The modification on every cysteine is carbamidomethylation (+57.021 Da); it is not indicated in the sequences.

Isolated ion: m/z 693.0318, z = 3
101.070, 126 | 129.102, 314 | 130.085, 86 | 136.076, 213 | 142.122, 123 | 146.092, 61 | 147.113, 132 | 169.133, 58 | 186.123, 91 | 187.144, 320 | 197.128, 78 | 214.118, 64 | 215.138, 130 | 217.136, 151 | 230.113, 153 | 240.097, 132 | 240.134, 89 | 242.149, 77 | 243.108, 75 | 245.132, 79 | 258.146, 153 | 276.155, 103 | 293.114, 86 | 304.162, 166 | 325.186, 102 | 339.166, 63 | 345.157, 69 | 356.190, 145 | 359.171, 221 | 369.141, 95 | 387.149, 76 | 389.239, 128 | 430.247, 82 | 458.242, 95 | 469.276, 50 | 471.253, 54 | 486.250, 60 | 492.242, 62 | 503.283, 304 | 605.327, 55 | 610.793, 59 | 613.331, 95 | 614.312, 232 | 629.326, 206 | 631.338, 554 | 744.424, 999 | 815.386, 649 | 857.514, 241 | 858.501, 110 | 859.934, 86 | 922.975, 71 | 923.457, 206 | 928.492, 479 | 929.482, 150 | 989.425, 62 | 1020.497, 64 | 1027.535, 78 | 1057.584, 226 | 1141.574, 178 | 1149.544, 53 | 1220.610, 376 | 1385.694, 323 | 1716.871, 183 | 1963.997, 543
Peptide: ITQQEEKYEAIIQNLEK - very strong, 99%
Elemental formula: C91H149N23O32
Error: -0.2 ppm
Intensity explained: 61%
Bonds covered: 12 of 16
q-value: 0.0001
Order not shown by the fragments: E5-Y8
Assignments:
m/z 147.113: y(1)
m/z 276.155: y(2)
m/z 389.239: y(3)
m/z 503.283: y(4)
m/z 631.338: y(5)
m/z 744.424: y(6)
m/z 857.514: y(7)
m/z 1057.584: y(9)
m/z 1963.997: y(16)
m/z 215.138: b(2)
m/z 471.253: b(4)
m/z 1020.497: b(8)
m/z 1149.544: b(9)
m/z 610.793: b(10)²⁺
m/z 129.102: y(1)-H2O
m/z 130.085: y(1)-NH3
m/z 258.146: y(2)-H2O
m/z 486.250: y(4)-NH3
m/z 613.331: y(5)-H2O
m/z 614.312: y(5)-NH3
m/z 1716.871: y(14)-H2O
m/z 922.975: y(15)-H2O²⁺
m/z 923.457: y(15)-NH3²⁺
m/z 197.128: b(2)-H2O
m/z 325.186: b(3)-H2O
m/z 187.144: a(2)
m/z 230.113: internal-TQ
m/z 242.149: internal-IQ
m/z 243.108: internal-QN
m/z 293.114: internal-YE
m/z 356.190: internal-IQN
m/z 369.141: internal-QEE-H2O
m/z 387.149: internal-QEE
m/z 469.276: internal-IIQN
m/z 492.242: internal-KYEA
m/z 101.070: immonium Q
m/z 136.076: immonium Y

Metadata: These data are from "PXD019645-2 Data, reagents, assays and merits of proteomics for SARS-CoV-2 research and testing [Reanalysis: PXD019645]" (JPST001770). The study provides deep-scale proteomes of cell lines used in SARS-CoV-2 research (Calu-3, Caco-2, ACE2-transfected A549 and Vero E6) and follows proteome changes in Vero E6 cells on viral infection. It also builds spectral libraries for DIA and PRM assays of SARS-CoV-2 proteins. The protein sample was treated with trypsin for digestion. Acquisition instrument: Orbitrap Fusion Lumos.